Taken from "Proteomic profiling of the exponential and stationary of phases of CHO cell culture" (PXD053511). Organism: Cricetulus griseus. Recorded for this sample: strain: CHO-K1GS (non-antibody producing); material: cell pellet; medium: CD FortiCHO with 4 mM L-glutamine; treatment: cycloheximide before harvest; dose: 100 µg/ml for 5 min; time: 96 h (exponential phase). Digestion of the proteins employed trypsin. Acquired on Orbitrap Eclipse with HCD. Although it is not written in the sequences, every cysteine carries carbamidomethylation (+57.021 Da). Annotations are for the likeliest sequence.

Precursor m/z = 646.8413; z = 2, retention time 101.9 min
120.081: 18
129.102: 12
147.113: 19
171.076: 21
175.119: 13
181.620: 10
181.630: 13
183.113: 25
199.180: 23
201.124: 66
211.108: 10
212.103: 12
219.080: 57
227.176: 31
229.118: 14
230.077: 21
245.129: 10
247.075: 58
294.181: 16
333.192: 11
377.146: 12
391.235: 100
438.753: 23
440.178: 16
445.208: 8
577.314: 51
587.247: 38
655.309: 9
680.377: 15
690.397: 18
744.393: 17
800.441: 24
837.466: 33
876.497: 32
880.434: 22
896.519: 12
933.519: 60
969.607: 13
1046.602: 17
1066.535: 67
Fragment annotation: [(147.113, "y1 +K"), (333.192, "y2 +W"), (680.377, "y5 +TFV"), (876.497, "y7 +PV"), (438.753, "y7(2+)"), (933.519, "y8 +G"), (1046.602, "y9 +L"), (247.075, "b2 +DM"), (129.102, "y1-H2O"), (219.080, "a2"), (120.081, "immonium F")]
Leading candidate: DMLGPVTFVWK - 0.99
PTMs: none; Elemental formula: C62H93N13O15S; Precursor error: +3.5 ppm; Protein match: Ribonucleases P/MRP protein subunit POP1 isoform X2 (Pop1, A0A9J7KD65); Position in protein: 343-353; Observed mass: 1291.668 Da; Residues whose order the peaks leave open: D1-M2, P5-V6, T7-V9